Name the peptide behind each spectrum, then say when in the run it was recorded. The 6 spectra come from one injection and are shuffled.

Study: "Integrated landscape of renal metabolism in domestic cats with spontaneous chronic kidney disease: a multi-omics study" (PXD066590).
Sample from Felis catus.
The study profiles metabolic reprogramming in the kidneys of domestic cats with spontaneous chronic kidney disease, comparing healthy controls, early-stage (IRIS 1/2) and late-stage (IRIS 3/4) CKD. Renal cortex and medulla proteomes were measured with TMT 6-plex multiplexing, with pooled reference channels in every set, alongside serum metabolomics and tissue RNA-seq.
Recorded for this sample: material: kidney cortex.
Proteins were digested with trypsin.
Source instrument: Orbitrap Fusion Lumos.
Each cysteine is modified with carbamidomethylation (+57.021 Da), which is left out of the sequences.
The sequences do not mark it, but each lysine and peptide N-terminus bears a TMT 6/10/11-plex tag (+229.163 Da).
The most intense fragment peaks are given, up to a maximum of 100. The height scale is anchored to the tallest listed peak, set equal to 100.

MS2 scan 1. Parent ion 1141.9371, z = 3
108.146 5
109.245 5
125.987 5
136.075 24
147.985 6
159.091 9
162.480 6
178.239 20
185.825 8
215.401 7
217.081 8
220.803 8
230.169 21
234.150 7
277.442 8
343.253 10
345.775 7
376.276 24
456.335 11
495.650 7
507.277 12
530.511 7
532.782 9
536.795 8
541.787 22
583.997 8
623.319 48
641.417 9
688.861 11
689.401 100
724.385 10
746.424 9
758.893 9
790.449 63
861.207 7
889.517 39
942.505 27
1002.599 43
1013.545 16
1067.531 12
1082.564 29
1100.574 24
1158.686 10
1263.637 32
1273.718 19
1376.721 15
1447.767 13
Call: ILGQEGDASYLASEISTWDGVIVTPSEK
P(correct): 99%
Also possible: -
Assignments:
* 376.276 = y1
* 689.401 = y4
* 790.449 = y5
* 889.517 = y6
* 1002.599 = y7
* 1158.686 = y9
* 1273.718 = y10
* 343.253 = b1
* 456.335 = b2
* 641.417 = b4
* 942.505 = b7
* 1013.545 = b8
* 1100.574 = b9
* 1263.637 = b10
* 1376.721 = b11
* 1447.767 = b12
* 1082.564 = b9-18
* 217.081 = int SE
* 136.075 = imm Y
* 159.091 = imm W
* 230.169 = tag ion
Recorded at 160.4 min

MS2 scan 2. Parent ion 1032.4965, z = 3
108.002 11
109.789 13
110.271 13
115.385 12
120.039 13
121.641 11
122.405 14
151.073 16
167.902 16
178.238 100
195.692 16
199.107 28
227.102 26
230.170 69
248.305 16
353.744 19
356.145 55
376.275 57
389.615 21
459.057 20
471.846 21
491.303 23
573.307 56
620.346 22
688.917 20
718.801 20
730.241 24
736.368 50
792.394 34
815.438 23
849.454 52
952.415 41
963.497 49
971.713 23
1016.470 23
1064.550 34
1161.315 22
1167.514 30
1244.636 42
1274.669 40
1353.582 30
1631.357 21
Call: LDDYLNTPLPEEIDANTCGDEDK
P(correct): 99%
Also possible: -
Assignments:
* 376.275 = y1
* 491.303 = y2
* 620.346 = y3
* 792.394 = y5
* 952.415 = y6
* 1167.514 = y8
* 1353.582 = y10
* 1016.470 = y16^2
* 573.307 = b3
* 736.368 = b4
* 849.454 = b5
* 963.497 = b6
* 1064.550 = b7
* 1274.669 = b9
* 199.107 = int TP
* 227.102 = int PE
* 356.145 = int PEE
* 230.170 = tag ion
Recorded at 148.4 min

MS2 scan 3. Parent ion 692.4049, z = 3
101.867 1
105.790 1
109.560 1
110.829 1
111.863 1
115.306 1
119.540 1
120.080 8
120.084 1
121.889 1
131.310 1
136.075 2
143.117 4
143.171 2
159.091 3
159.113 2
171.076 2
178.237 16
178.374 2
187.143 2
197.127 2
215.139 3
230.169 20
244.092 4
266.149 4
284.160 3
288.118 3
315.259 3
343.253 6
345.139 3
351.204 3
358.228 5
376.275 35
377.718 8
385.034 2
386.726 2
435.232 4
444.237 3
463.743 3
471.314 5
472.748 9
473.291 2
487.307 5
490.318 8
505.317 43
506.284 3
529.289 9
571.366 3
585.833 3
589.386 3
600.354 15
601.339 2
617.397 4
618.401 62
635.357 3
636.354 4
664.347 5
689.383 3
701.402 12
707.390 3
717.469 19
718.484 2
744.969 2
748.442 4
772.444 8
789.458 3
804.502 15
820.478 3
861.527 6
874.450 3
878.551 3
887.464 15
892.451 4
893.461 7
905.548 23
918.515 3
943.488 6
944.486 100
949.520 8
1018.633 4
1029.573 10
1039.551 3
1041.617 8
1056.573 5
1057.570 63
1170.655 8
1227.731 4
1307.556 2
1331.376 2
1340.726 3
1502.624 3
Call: QLETADGIITSVLEK
P(correct): 99%
Also possible: -
Assignments:
* 376.275 = y1
* 505.317 = y2
* 618.401 = y3
* 717.469 = y4
* 804.502 = y5
* 905.548 = y6
* 1018.633 = y7
* 358.228 = b1
* 471.314 = b2
* 600.354 = b3
* 701.402 = b4
* 772.444 = b5
* 887.464 = b6
* 944.486 = b7
* 1057.570 = b8
* 1170.655 = b9
* 487.307 = y2-18
* 1039.551 = b8-18
* 1340.726 = b11-18
* 1029.573 = a8
* 187.143 = int IT-28
* 197.127 = int IT-18
* 215.139 = int IT
* 244.092 = int ADG
* 288.118 = int TAD
* 345.139 = int TADG
* 230.169 = tag ion
Recorded at 151.4 min

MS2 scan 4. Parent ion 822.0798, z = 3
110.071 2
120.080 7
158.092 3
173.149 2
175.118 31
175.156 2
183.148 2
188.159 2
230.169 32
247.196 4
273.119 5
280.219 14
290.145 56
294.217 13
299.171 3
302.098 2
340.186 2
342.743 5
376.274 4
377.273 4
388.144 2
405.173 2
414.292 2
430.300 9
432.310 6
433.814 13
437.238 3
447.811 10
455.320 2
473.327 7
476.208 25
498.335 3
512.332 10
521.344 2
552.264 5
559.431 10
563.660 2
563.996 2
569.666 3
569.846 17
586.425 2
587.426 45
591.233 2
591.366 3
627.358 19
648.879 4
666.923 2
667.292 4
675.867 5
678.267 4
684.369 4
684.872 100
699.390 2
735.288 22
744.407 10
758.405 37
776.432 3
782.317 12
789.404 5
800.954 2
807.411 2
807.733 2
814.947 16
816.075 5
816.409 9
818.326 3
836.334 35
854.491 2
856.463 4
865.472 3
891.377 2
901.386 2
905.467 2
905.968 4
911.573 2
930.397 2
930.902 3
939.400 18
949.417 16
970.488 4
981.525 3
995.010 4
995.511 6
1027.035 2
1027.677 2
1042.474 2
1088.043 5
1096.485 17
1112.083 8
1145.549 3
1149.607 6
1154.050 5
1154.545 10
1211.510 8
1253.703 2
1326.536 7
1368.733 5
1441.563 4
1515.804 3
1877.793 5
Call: KPPLEDDDFLTGSDADDR
P(correct): 99%
Also possible: -
Assignments:
* 175.118 = y1
* 290.145 = y2
* 405.173 = y3
* 476.208 = y4
* 591.233 = y5
* 678.267 = y6
* 735.288 = y7
* 836.334 = y8
* 949.417 = y9
* 1096.485 = y10
* 1211.510 = y11
* 1326.536 = y12
* 1441.563 = y13
* 1877.793 = y17
* 939.400 = y17^2
* 587.426 = b1
* 294.217 = b1^2
* 342.743 = b2^2
* 447.811 = b4^2
* 512.332 = b5^2
* 569.846 = b6^2
* 1253.703 = b7
* 627.358 = b7^2
* 1368.733 = b8
* 684.872 = b8^2
* 1515.804 = b9
* 758.405 = b9^2
* 814.947 = b10^2
* 865.472 = b11^2
* 995.010 = b14^2
* 1088.043 = b16^2
* 1145.549 = b17^2
* 158.092 = y1-17
* 273.119 = y2-17
* 388.144 = y3-17
* 818.326 = y8-18
* 930.397 = y17-18^2
* 675.867 = b8-18^2
* 856.463 = b11-18^2
* 559.431 = a1
* 816.075 = precursor-18^3
* 302.098 = int DAD
* 340.186 = int PLE
* 437.238 = int PPLE
* 552.264 = int PPLED
* 667.292 = int PPLEDD
* 120.080 = imm F
* 230.169 = tag ion
* 816.409 = precursor-18^3 13C
* 930.902 = y17-18^2 13C
* 995.511 = b14^2 13C
Recorded at 105.0 min

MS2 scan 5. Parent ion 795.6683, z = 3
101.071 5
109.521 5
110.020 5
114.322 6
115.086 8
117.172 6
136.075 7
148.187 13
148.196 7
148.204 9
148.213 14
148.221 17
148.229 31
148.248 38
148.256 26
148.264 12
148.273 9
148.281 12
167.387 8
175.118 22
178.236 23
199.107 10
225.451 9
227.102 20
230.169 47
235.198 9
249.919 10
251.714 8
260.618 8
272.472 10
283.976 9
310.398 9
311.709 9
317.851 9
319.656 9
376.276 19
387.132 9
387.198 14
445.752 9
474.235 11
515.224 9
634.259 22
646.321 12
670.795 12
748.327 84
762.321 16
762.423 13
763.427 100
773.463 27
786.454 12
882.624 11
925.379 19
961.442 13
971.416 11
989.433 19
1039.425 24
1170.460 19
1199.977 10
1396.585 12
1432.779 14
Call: WCGDPGSPEMNYQSCPDR
P(correct): 99%
Also possible: -
Assignments:
* 175.118 = y1
* 387.198 = y3
* 634.259 = y5
* 762.321 = y6
* 925.379 = y7
* 1039.425 = y8
* 1170.460 = y9
* 748.327 = b4
* 989.433 = b7
* 971.416 = b7-18
* 961.442 = a7
* 101.071 = imm Q
* 136.075 = imm Y
* 230.169 = tag ion
Recorded at 79.7 min

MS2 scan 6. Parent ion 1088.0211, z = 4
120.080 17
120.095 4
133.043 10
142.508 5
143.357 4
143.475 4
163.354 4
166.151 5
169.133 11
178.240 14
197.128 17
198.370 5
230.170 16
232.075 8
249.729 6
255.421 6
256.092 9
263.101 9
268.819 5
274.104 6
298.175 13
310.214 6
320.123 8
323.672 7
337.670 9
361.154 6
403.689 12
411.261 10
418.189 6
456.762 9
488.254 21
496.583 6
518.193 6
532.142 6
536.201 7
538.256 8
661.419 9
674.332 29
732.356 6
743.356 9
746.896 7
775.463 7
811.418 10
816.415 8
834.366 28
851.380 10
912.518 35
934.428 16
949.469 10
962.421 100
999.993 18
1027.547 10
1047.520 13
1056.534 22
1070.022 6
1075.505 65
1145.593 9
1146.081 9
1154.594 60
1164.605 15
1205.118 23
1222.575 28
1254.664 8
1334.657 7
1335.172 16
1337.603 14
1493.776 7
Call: EEWCQIFDGTDACVTPVLTFEEVTQHDHNKER
P(correct): 99%
Also possible: -
Assignments:
* 661.419 = y3
* 775.463 = y4
* 912.518 = y5
* 456.762 = y5^2
* 1027.547 = y6
* 1164.605 = y7
* 746.896 = y10^2
* 811.418 = y11^2
* 949.469 = y13^2
* 999.993 = y14^2
* 1056.534 = y15^2
* 1154.594 = y17^2
* 1205.118 = y18^2
* 1254.664 = y19^2
* 1334.657 = y20^2
* 488.254 = b2
* 674.332 = b3
* 834.366 = b4
* 962.421 = b5
* 1075.505 = b6
* 1222.575 = b7
* 1337.603 = b8
* 1047.520 = y15-18^2
* 1145.593 = y17-18^2
* 1146.081 = y17-17^2
* 934.428 = a5
* 169.133 = int PV-28
* 197.128 = int PV
* 232.075 = int AC
* 256.092 = int DGT-18
* 263.101 = int FD
* 274.104 = int DGT
* 298.175 = int VTP
* 310.214 = int PVL
* 320.123 = int FDG
* 361.154 = int CVT
* 411.261 = int TPVL
* 120.080 = imm F
* 133.043 = imm C(cam)
* 230.170 = tag ion
Recorded at 145.5 min